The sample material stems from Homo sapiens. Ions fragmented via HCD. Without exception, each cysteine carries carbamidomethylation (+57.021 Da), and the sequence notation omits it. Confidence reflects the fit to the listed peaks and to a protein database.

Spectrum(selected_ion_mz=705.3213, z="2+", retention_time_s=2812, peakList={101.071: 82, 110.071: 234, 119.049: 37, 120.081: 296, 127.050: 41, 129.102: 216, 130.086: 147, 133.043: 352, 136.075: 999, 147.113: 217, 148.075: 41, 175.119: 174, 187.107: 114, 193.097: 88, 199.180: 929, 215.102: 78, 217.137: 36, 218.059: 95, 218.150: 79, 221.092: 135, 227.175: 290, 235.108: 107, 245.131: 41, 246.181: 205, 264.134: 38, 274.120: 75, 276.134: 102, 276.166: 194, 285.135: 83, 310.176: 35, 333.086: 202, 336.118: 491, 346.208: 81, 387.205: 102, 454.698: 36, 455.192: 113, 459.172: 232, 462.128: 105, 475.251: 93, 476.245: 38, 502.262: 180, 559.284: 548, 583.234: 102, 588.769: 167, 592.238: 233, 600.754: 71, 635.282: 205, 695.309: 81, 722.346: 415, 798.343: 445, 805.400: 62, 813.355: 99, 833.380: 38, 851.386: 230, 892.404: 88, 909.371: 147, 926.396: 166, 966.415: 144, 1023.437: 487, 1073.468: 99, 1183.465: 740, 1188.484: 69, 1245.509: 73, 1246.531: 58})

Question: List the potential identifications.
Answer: LICGDEYGPETR, very high, 99%

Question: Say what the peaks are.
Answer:
mz,ion
175.119,y1
276.166,y2
502.262,y4
559.284,y5
722.346,y6
851.386,y7
966.415,y8
1023.437,y9
1183.465,y10
592.238,y10++
227.175,b2
387.205,b3
833.380,y7-H2O
583.234,y10-H2O++
199.180,a2
193.097,internal YG-CO
218.059,internal CG
221.092,internal YG
274.120,internal IC
333.086,internal CGD
462.128,internal CGDE
133.043,Imm-C(cam)
136.075,Imm-Y

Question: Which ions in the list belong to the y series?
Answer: y1, y2, y4, y5, y6, y7, y8, y9 and y10.

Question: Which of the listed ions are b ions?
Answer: b2 and b3.

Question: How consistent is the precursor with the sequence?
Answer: Using the theoretical m/z of 705.3219, one obtains an error of -0.9 ppm.

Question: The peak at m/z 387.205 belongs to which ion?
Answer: That's b3 at m/z 387.205, in other words the first 3 residues (LIC), charge 1+.